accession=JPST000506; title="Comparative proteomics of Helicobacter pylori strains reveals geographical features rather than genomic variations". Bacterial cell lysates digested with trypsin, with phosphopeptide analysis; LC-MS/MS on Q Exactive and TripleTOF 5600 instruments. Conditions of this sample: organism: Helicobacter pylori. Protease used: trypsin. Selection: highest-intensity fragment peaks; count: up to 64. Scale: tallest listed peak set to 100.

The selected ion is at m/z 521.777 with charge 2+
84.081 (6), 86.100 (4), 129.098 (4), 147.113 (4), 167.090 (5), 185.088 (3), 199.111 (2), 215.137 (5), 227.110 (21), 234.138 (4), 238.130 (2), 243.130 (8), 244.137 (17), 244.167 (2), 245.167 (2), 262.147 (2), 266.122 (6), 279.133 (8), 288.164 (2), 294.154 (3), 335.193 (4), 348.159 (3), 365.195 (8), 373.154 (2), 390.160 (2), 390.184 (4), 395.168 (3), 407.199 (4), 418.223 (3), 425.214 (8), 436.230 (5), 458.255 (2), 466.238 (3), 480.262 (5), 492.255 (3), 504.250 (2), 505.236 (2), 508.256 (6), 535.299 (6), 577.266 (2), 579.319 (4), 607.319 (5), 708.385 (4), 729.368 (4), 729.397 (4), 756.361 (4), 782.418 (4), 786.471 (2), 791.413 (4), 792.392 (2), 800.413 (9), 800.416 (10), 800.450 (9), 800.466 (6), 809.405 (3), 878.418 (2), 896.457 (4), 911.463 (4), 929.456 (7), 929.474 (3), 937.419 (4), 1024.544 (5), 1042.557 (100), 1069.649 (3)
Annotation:
mz,ion
147.113,y1+
335.193,y3+
535.299,y5+
729.397,y6+
365.195,y6++
800.416,y7+
929.474,y8+
243.130,b2+
508.256,b4+
607.319,b5+
809.405,b7+
896.457,b8+
418.223,y4-H2O+
782.418,y7-H2O+
911.463,y8-H2O+
791.413,b7-H2O+
215.137,a2+
1042.557,precursor+
395.168,internal-EAH(+57.02)
466.238,internal-AH(+57.02)VT
84.081,immonium K-NH3
Possible peptides: {"LEAH(+57.02)VTTSK": "90%"}
Elemental formula: C44H75N13O16
Calculated monoisotopic mass: 1041.5455 Da
Bond coverage: 8 of 8
Order taken from the database: none